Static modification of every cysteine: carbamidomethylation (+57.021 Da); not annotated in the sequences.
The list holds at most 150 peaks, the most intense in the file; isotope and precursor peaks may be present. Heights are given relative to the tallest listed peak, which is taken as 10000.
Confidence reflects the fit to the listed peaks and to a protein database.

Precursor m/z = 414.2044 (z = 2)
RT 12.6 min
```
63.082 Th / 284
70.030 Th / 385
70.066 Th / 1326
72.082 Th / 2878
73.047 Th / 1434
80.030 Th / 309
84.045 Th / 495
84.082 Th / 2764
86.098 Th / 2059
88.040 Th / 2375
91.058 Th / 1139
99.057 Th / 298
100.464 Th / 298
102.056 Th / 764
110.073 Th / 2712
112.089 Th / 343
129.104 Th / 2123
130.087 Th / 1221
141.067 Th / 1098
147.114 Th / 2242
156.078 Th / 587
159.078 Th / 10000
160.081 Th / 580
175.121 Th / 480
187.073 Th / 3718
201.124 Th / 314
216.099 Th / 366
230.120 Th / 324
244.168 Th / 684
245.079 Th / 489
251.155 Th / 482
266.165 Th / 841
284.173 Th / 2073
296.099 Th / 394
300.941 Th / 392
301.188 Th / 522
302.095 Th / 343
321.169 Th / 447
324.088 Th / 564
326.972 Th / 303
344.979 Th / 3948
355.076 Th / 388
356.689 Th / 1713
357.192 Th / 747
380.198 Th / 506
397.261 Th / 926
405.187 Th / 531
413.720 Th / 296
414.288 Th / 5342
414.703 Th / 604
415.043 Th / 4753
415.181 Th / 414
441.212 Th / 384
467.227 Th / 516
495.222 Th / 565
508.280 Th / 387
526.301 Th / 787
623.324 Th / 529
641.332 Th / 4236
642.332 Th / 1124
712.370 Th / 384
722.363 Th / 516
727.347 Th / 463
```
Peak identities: {"84.045": "imm. E-H2O", "84.082": "imm. K-NH3", "86.098": "imm. L/I", "88.040": "a1", "102.056": "imm. E", "110.073": "imm. H", "129.104": "y1-H2O", "130.087": "y1-NH3", "147.114": "y1", "159.078": "a2", "160.081": "a2 isotope", "187.073": "b2", "245.079": "internal DE", "251.155": "internal LH", "266.165": "y2-H2O", "284.173": "y2", "321.169": "y5^2", "356.689": "y6^2", "357.192": "y6^2 isotope", "380.198": "internal ELH", "397.261": "y3", "495.222": "internal DELH", "526.301": "y4", "623.324": "y5-H2O", "641.332": "y5", "642.332": "y5 isotope", "712.370": "y6"}
Top hit: DADELHK [very high]
Elemental formula: C34H54N10O14
Calculated monoisotopic mass: 826.3821 Da
Precursor error: +14.7 ppm
Matched intensity: 58%
Specificity: one end was not made by the enzyme
Residues the ladder does not order: none

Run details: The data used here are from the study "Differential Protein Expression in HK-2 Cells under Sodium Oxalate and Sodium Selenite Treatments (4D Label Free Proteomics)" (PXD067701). Sample source (organism): Homo sapiens. Experimental condition: strain: HK-2; material: cells. Digest: trypsin. Instrument: Q Exactive; fragmentation: HCD.